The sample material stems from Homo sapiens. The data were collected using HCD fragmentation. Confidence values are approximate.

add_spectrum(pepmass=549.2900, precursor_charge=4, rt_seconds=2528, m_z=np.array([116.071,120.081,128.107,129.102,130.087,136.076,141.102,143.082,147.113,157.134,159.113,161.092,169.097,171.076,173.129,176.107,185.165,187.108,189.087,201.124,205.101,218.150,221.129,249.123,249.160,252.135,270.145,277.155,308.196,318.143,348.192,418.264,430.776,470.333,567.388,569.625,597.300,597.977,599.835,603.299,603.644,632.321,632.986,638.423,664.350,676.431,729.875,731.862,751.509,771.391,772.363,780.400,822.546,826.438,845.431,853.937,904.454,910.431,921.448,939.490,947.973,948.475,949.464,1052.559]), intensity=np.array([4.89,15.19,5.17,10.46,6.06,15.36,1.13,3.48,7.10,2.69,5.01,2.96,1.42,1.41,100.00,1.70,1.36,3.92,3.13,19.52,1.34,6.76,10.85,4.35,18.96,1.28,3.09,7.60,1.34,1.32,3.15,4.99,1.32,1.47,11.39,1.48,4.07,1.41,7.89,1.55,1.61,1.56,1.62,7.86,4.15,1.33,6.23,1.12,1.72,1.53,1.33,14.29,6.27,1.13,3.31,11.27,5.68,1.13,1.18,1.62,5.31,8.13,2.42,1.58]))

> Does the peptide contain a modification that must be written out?
Modifications to report: none.

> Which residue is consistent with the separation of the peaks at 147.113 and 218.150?
A gap of 71.037 fits alanine (A), residue mass 71.037.

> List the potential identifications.
SLVSTFTMEKRGFYESLAK (prob. 0.90)

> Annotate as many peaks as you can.
m/z 147.11: y1
m/z 218.15: y2
m/z 418.26: y4
m/z 599.84: y10++
m/z 664.35: y11++
m/z 729.88: y12++
m/z 780.40: y13++
m/z 853.94: y14++
m/z 569.63: y14+++
m/z 904.45: y15++
m/z 603.30: y15+++
m/z 947.97: y16++
m/z 632.32: y16+++
m/z 201.12: b2
m/z 129.10: y1-H2O
m/z 130.09: y1-NH3
m/z 1052.56: y9-H2O
m/z 771.39: y13-H2O++
m/z 845.43: y14-NH3++
m/z 173.13: a2
m/z 159.11: internal VS-CO
m/z 161.09: internal ST-CO
m/z 169.10: internal VS-H2O
m/z 171.08: internal ST-H2O
m/z 187.11: internal VS
m/z 189.09: internal ST
m/z 221.13: internal TF-CO
m/z 249.12: internal TF
m/z 120.08: immonium F
m/z 136.08: immonium Y
m/z 948.48: y16++ 13C